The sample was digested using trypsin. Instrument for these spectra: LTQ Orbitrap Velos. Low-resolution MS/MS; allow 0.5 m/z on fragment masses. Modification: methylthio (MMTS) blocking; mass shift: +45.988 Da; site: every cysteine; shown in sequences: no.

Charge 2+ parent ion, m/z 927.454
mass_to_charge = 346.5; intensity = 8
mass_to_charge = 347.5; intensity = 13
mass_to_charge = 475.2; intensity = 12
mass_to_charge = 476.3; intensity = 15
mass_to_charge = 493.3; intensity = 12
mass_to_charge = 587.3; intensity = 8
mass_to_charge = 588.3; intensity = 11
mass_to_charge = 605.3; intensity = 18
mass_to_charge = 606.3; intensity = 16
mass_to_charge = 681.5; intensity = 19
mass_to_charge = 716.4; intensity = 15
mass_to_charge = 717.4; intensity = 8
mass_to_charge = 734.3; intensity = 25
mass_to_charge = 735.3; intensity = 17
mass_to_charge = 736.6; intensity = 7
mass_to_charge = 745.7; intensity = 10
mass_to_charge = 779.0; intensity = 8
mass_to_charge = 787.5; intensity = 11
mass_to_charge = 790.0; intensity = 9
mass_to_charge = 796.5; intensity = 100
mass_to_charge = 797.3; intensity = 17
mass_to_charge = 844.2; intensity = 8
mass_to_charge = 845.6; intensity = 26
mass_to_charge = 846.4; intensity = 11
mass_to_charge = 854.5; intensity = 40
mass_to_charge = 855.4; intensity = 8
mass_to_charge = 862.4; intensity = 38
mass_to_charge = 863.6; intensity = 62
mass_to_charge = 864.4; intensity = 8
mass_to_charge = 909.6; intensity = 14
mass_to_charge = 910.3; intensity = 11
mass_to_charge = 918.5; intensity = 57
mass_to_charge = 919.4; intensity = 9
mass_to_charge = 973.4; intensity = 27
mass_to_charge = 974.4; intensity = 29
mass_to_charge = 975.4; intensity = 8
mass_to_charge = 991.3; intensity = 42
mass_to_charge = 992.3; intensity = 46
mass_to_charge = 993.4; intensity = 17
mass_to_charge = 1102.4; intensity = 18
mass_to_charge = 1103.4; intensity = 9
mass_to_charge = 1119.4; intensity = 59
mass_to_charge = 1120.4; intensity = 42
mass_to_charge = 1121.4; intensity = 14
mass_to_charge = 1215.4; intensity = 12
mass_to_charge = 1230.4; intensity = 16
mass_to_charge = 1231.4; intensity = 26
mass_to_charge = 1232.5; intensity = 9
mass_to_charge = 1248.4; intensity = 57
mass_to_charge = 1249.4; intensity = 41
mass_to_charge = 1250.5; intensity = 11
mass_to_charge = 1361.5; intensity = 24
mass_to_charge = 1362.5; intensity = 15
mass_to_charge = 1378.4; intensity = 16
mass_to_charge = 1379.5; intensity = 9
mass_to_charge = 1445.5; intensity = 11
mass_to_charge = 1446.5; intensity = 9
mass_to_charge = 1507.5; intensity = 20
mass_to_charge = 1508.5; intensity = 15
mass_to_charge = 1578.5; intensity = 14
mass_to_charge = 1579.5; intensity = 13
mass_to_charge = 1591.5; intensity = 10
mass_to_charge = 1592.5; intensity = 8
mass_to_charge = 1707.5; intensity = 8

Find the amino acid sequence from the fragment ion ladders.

The precursor's neutral mass is 1852.893 Da, given m/z 927.454 and charge 2+.

y series, read from the C-terminus, starting from water plus a proton (19.018):
y ion 476.3: +457.3 = residues left unassigned
y ion 605.3: +129.0 = E
y ion 734.3: +129.0 = E
y ion 862.4: +128.1 = K/Q
y ion 991.3: +128.9 = E
y ion 1119.4: +128.1 = K/Q
y ion 1248.4: +129.0 = E
y ion 1361.5: +113.1 = L/I
y ion 1591.5: +230.0 = perhaps D + D, or E + T, or M + V (order unknown)
Last y ion to MH+: 262.4 = residues left unassigned

Take a proton (1.007) as the start and read the b series from the N-terminus:
b ion 493.3: +492.3 = residues left unassigned
b ion 863.6: +370.3 = residues left unassigned
b ion 992.3: +128.7 = E
b ion 1378.4: +386.1 = residues left unassigned
b ion 1507.5: +129.1 = E
b ion 1578.5: +71.0 = A
b ion 1707.5: +129.0 = E
MH+ - H2O - last b ion: 128.4 = K/Q

Sequence with mass gaps: [262.4 Da][230.0 Da]LE(K/Q)E(K/Q)EEEAE(K/Q). Any L could be I.

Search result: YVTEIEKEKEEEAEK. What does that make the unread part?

262.4 Da is YV, whose residues add up to 262.132.
230.0 Da is TE, whose residues add up to 230.090.
Whole peptide: calculated 1852.894 Da, measured 1852.893.

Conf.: 99%
Peak assignments: {"y13(2+)": 796.5, "b7": 863.6, "y9": 1119.4, "y10": 1248.4, "precursor-18(2+)": 918.5, "b8": 992.3, "y8": 991.3, "b14(2+)": 854.5, "y7": 862.4, "b8-18 or y8-17": 974.4, "y8-18": 973.4, "b10-18 or y10-17": 1231.4, "y6": 734.3, "y11": 1361.5, "b12": 1507.5, "y5": 605.3, "b9-18 or y9-17": 1102.4, "b8 isotope": 993.4, "b11": 1378.4, "y10-18": 1230.4, "y4": 476.3, "y11 isotope": 1362.5, "b12 isotope": 1508.5, "b13": 1578.5, "b13 isotope": 1579.5, "b4": 493.3, "b4-18": 475.2, "y13": 1591.5, "b11 isotope": 1379.5, "b14": 1707.5, "y7-18": 844.2, "y13 isotope": 1592.5, "y5-18": 587.3, "y12-18(2+)": 736.6}